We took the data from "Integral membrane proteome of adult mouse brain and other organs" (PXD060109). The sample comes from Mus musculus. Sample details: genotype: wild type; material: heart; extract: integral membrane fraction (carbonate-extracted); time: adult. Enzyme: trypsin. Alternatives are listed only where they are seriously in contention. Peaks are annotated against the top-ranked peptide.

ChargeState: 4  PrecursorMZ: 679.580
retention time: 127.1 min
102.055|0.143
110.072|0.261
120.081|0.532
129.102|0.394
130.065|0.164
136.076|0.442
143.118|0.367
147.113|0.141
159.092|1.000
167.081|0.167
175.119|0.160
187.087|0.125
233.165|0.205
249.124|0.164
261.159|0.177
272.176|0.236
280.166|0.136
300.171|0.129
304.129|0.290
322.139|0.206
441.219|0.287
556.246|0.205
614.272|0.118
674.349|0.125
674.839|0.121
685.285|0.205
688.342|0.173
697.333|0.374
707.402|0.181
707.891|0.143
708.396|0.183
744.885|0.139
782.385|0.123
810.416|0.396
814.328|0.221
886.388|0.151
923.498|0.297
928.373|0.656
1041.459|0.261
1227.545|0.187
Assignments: y_1 +R (175.119) | y_3 +HT[+27.9949] (441.219) | y_4 +D (556.246) | y_5 +E (685.285) | y_6 +E (814.328) | y_7 +N (928.373) | y_8 +I (1041.459) | y_9 +W (1227.545) | y_9(2+) (614.272) | b_7 (886.388) | b_11(2+) (688.342) | b_12(2+) +I (744.885) | a_2 (143.118) | FL-CO internal (233.165) | TF internal (249.124) | FL internal (261.159) | IW-CO internal (272.176) | IW internal (300.171) | imm E (102.055) | imm H (110.072) | imm F (120.081) | imm Y (136.076) | imm W (159.092)
Peptide candidates:
#1 GIWHNYDKTFLIWINEEDHT[+27.9949]R	0.85
Modified residues: formylation on T20
Chemical formula: C125H175N33O36
Monoisotopic mass: 2714.2877 Da
Explained intensity: 64%
Bonds covered: 10 of 20
Organism: Mus musculus
Residues whose order the peaks leave open: G1-D7, K8-L11, H19-T20